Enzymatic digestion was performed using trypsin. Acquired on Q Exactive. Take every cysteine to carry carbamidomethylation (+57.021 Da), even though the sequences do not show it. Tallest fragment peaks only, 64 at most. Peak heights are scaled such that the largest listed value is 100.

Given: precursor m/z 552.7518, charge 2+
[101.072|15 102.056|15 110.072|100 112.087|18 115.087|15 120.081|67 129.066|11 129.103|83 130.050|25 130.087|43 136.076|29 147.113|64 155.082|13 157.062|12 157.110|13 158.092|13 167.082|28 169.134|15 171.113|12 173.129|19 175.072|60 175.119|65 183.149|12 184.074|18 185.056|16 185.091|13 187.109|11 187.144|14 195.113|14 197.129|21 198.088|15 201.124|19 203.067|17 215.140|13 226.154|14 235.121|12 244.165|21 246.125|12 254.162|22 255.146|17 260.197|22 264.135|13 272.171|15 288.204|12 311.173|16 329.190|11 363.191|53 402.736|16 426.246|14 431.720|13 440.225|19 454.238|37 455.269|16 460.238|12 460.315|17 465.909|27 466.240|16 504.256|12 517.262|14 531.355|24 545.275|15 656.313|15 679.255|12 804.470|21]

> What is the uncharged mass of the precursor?
The value is 1103.489 Da, the product of (m/z − 1.00728) and 2.

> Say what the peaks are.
{"y1 +K": 147.113, "y2 +L": 260.197, "y4 +SL": 460.315, "y5 +A": 531.355, "b2 +DS": 203.067, "y1-H2O": 129.103, "y1-NH3": 130.087, "y8-H3PO4": 804.470, "y8-H3PO4 2+": 402.736, "b2-H2O": 185.056, "a2": 175.072, "imm. F": 120.081}

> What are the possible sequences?
DSGS[Phospho]FASLLK
Chance of being right: 98%

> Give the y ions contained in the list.
y1, y2, y4 and y5.

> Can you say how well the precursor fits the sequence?
We calculate m/z 552.7523, so the error is -0.9 ppm.

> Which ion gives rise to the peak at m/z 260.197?
The signal at m/z 260.197 corresponds to y2, namely the last 2 residues (LK), charge 1+.

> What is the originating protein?
Uncharacterized protein (NCU07238, Q7RWA8), residues 566 to 575.